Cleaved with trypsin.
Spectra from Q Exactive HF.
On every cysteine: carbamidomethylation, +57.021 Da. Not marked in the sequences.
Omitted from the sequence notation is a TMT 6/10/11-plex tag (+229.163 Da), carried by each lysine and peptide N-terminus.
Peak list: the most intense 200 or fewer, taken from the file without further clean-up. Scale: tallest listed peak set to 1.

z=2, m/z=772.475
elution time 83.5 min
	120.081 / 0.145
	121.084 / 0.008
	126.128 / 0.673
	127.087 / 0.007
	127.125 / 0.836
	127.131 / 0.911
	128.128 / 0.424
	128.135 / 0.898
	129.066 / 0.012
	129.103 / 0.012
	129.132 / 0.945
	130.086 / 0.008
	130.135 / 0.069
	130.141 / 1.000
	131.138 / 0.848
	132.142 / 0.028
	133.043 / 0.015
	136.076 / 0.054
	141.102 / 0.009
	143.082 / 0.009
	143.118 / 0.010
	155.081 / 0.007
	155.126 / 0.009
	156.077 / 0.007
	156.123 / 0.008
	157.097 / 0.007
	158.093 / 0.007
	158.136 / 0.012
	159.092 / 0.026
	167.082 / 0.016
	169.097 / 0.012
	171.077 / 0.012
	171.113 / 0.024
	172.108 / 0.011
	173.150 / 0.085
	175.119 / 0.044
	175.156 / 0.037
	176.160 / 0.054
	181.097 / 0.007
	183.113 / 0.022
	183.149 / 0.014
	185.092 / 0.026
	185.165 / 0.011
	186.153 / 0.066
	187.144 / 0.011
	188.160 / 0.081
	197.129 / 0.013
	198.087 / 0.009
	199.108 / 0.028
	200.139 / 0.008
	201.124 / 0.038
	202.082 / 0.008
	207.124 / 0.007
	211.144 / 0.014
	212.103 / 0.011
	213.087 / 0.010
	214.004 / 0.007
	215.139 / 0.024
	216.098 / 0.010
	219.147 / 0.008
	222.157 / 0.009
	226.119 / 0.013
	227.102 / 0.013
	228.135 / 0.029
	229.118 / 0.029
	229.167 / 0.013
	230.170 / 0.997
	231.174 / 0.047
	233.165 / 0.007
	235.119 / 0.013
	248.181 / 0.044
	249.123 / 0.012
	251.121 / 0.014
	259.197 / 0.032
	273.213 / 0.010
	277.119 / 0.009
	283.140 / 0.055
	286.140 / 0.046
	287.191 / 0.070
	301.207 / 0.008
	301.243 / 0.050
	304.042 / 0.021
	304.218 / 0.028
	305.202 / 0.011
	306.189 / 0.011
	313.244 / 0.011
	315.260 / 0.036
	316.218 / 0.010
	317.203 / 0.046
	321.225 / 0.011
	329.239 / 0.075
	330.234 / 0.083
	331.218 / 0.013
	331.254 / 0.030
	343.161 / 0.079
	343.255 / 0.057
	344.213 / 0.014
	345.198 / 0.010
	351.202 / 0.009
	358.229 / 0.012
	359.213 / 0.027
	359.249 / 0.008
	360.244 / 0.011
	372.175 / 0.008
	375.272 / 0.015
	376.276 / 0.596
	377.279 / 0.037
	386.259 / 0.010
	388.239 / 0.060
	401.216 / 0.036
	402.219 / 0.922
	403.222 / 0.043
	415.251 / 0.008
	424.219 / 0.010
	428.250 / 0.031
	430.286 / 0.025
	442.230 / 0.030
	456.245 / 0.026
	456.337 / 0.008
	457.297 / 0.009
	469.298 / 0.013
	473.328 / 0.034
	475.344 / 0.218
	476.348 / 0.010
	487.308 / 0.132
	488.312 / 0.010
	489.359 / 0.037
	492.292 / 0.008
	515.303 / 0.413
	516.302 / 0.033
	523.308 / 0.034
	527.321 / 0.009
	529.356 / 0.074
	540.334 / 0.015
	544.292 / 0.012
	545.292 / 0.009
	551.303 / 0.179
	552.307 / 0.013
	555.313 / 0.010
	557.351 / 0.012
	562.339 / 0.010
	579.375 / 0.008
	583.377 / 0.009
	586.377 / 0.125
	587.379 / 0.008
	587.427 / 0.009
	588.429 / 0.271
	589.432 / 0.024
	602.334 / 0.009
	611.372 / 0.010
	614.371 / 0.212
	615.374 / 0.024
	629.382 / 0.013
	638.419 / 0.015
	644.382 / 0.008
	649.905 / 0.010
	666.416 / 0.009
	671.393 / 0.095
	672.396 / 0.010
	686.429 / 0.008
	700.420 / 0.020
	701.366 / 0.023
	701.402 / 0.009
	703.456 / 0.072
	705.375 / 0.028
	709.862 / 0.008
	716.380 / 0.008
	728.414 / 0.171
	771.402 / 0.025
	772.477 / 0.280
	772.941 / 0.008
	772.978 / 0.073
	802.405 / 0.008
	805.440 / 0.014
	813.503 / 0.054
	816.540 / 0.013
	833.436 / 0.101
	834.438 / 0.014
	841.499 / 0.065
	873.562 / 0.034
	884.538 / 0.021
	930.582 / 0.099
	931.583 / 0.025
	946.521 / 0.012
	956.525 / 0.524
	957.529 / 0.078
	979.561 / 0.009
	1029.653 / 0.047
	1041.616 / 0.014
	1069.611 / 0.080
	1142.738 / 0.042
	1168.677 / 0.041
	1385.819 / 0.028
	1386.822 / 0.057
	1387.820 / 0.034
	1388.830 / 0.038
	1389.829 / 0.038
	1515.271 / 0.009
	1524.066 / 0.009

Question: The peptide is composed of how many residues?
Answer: 11 residues long.

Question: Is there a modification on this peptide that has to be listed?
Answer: No, nothing to report.

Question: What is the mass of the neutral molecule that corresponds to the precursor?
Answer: Result 1542.935 Da; calc: (m/z − 1.00728) × 2.

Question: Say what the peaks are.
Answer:
y1 +K 376.276
y2 +V 475.344
y3 +I 588.429
y4 +D 703.456
y5 +L 816.540
y6 +G 873.562
y7 +G 930.582
y8 +V 1029.653
y9 +L 1142.738
y10++ +D 629.382
b1 +G 287.191
b2 +D 402.219
b3 +L 515.303
b4 +V 614.371
b5 +G 671.393
b6 +G 728.414
b7 +L 841.499
b8 +D 956.525
b9 +I 1069.611
b10 +V 1168.677
y1-NH3 359.249
y4-NH3 686.429
a1 259.197
a3 487.308
a4 586.377
a6 700.420
a7 813.503
a9 1041.616
precursor++ 772.477
internal VG-CO 129.103
internal GL-CO 143.118
internal VG 157.097
internal GL 171.113
internal DL-CO 201.124
internal GGL 228.135
internal DL 229.118
internal GLD 286.140
internal GGLD 343.161
tag ion 230.170
tag reporter 126.128
tag reporter 127.125
tag reporter 127.131
tag reporter 128.128
tag reporter 128.135
tag reporter 129.132
tag reporter 130.135
tag reporter 130.141
tag reporter 131.138
tag reporter isotope 132.142
tag ion isotope 231.174
y1 isotope 377.279
b2 isotope 403.222
y2 isotope 476.348
a3 isotope 488.312
b3 isotope 516.302
a4 isotope 587.379
y3 isotope 589.432
b4 isotope 615.374
b5 isotope 672.396
precursor++ isotope 772.978
y7 isotope 931.583
b8 isotope 957.529

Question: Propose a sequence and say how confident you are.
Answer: GDLVGGLDIVK
Assignment confidence: 0.99

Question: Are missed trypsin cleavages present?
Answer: No missed cleavages.

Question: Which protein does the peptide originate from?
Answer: Glutaredoxin-3 (Glrx3, Q9CQM9), residues 311 to 321.

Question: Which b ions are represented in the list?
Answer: b1, b2, b3, b4, b5, b6, b7, b8, b9 and b10.

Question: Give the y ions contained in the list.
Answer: y1, y2, y3, y4, y5, y6, y7, y8, y9 and y10.